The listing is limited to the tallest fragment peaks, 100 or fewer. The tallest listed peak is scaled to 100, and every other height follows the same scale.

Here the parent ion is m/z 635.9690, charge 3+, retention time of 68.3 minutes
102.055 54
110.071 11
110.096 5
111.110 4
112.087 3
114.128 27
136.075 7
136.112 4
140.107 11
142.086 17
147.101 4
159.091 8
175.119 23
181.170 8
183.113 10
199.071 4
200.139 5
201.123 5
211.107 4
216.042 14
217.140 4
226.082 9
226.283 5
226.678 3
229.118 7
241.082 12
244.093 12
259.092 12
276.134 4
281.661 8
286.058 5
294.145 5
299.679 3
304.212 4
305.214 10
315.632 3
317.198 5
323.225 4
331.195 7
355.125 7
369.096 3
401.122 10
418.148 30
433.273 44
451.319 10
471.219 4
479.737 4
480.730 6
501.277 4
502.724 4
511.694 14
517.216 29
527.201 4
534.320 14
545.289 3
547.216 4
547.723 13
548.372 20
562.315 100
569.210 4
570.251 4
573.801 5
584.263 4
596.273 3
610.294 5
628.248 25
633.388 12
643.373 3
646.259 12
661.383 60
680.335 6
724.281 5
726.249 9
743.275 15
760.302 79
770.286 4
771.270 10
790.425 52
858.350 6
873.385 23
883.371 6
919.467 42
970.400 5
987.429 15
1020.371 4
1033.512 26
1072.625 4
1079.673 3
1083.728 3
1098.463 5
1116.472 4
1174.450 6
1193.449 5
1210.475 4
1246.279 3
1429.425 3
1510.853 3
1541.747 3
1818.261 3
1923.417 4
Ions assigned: [(102.055, "imm. E"), (112.087, "imm. R-NH3"), (136.075, "imm. Y"), (175.119, "y1"), (201.123, "internal EV-CO"), (211.107, "internal EV-H2O"), (216.042, "imm. Y(ph)"), (226.082, "internal EN-H2O"), (229.118, "internal EV"), (241.082, "internal EE-H2O"), (244.093, "internal EN"), (259.092, "internal EE"), (305.214, "tag ion"), (401.122, "y2-NH3"), (418.148, "y2"), (433.273, "b1"), (471.219, "internal ENLN"), (517.216, "y3"), (534.320, "a2"), (545.289, "b2-NH3"), (562.315, "b2"), (628.248, "y4-H2O"), (633.388, "a3"), (643.373, "b3-H2O"), (646.259, "y4"), (661.383, "b3"), (743.275, "y5-NH3"), (760.302, "y5"), (790.425, "b4"), (873.385, "y6"), (919.467, "b5"), (970.400, "y7-NH3"), (987.429, "y7"), (1033.512, "b6"), (1098.463, "y8-H2O"), (1116.472, "y8")]
Best match: (tmtpro)-QEVEENLNEVY(ph)R (99%)
Modifications: a TMTpro tag on the N-terminus and phosphorylation on Y11 | Elemental formula: C72[13C]7H126N19[15N]2O31P | Calculated mass: 1904.8842 Da | Error: +0.5 ppm | Intensity explained: 67% | Bonds covered: 11 of 11 | Protein: Integrin beta-4 (ITGB4, P16144) | Organism: Homo sapiens | Precursor neutral mass: 1904.885 Da | Residues the ladder does not order: none

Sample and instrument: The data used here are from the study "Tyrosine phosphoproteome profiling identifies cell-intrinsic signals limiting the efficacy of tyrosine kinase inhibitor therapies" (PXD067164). Sampled organism(s): Homo sapiens. Recorded for this sample: material: cultured cancer cells; medium: RPMI-1640 with 10% FBS; extract: phosphotyrosine peptide immunoprecipitation then Fe-NTA enrichment. Proteolytic enzyme: trypsin. Instrument used: Orbitrap Exploris 480. Fragmentation used: HCD.